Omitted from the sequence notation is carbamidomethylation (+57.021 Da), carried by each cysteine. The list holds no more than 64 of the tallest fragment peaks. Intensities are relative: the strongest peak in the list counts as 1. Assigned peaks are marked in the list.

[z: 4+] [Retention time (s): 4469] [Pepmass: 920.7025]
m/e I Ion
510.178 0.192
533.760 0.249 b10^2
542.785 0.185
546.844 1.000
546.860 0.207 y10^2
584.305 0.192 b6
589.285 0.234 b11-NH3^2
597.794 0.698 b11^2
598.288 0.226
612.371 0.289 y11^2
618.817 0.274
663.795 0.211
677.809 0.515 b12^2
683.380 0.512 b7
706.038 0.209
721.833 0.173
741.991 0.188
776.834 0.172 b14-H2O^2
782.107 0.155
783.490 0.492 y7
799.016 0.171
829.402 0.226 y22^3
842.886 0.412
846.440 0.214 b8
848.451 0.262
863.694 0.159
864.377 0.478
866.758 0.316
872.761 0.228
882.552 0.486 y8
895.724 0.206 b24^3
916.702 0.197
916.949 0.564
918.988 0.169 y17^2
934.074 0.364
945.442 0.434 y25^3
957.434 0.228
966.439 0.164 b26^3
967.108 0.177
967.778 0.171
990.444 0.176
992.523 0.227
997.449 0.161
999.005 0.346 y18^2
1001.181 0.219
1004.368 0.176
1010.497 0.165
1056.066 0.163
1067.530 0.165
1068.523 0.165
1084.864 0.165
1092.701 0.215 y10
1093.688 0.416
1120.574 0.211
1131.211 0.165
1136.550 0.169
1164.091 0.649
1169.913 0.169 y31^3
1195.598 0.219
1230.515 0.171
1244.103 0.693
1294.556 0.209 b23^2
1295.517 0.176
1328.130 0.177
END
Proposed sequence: TATRPGVYYGQCSEICGANHSFMPIVAELIPLK, probability 90%
Chemical formula: C163H255N43O48S3 | Calculated mass: 3678.7997 Da | Precursor error: -5.1 ppm | Termini: one end was not made by the enzyme | Order not shown by the fragments: T1-A2, T3-G6, Y9-G10, S13-I15, G17-F22, A27-K33

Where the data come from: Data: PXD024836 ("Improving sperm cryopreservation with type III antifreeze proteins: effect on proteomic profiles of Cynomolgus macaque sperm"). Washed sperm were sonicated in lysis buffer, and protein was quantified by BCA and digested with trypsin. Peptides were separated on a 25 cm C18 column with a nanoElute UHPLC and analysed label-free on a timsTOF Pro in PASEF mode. Recorded for this sample: organism: Macaca fascicularis; material: sperm. Protease used: trypsin. Instrument: timsTOF Pro.